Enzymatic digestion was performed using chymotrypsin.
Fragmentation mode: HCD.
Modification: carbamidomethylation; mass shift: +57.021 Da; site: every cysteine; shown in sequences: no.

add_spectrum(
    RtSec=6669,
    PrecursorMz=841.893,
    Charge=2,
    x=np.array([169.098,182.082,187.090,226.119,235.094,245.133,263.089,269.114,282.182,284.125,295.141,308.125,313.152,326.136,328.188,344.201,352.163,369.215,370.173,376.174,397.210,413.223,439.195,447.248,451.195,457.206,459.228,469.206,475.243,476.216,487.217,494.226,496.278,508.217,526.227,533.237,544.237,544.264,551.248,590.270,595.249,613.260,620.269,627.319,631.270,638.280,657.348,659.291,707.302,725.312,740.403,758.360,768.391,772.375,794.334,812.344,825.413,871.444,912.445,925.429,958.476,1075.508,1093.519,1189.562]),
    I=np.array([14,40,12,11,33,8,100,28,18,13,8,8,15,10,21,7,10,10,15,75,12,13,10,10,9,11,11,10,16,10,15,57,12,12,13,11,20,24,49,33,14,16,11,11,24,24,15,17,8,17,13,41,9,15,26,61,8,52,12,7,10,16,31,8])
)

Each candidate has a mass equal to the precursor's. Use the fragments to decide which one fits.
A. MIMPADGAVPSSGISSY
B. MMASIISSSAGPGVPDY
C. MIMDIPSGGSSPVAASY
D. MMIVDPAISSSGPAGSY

Result: D, MMIVDPAISSSGPAGSY. Matched b and y ions by option: 6 for A, 2 for B, 4 for C and 18 for D.

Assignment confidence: high, 99%
Peaks accounted for: [(169.098, "internal PA"), (182.082, "y1"), (226.119, "internal GPA"), (235.094, "a2"), (245.133, "internal MI"), (263.089, "b2"), (269.114, "y2"), (282.182, "internal PAI"), (284.125, "internal DPA"), (308.125, "y3-H2O"), (313.152, "internal SGPA"), (326.136, "y3"), (328.188, "internal IVD"), (344.201, "internal MIV"), (369.215, "internal PAIS"), (376.174, "b3"), (397.210, "internal DPAI"), (447.248, "a4"), (459.228, "internal MIVD"), (475.243, "b4"), (476.216, "y5-H2O"), (494.226, "y5"), (533.237, "y6-H2O"), (551.248, "y6"), (590.270, "b5"), (620.269, "y7-H2O"), (638.280, "y7"), (707.302, "y8-H2O"), (725.312, "y8"), (758.360, "b7"), (794.334, "y9-H2O"), (812.344, "y9"), (871.444, "b8"), (925.429, "y10"), (958.476, "b9"), (1075.508, "y12-H2O"), (1093.519, "y12"), (1189.562, "b12")]